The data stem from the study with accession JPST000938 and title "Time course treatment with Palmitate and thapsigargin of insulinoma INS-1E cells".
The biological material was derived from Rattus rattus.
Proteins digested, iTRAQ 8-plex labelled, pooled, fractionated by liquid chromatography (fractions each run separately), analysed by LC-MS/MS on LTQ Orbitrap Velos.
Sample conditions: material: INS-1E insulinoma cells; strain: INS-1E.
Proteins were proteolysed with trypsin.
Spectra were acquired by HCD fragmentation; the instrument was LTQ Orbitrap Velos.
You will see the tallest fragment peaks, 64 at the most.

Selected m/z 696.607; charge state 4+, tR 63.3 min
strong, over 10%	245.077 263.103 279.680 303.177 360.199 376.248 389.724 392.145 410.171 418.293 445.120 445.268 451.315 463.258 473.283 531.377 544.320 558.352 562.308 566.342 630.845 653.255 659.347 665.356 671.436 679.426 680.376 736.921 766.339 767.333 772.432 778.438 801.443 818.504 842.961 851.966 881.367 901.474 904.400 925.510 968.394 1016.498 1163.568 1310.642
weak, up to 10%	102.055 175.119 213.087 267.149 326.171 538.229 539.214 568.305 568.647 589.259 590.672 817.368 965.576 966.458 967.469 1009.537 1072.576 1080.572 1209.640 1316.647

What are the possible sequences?
[iTRAQ8plex]-LSRGQAVEDVLETLSDIDEM[Oxidation]SR
Chance of being right: 0.99
Other possibilities: none

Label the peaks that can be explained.
- 102.055: Imm-E
- 175.119: y1
- 418.293: b1
- 538.229: y4
- 589.259: y5-CH4SO
- 630.845: b9++
- 653.255: y5
- 680.376: b10++
- 736.921: b11++
- 766.339: y6
- 767.333: y6 isotope
- 801.443: b12++
- 817.368: y7-CH4SO
- 842.961: b13-H2O++
- 851.966: b13++
- 881.367: y7
- 904.400: y8-CH4SO
- 968.394: y8
- 1009.537: b16++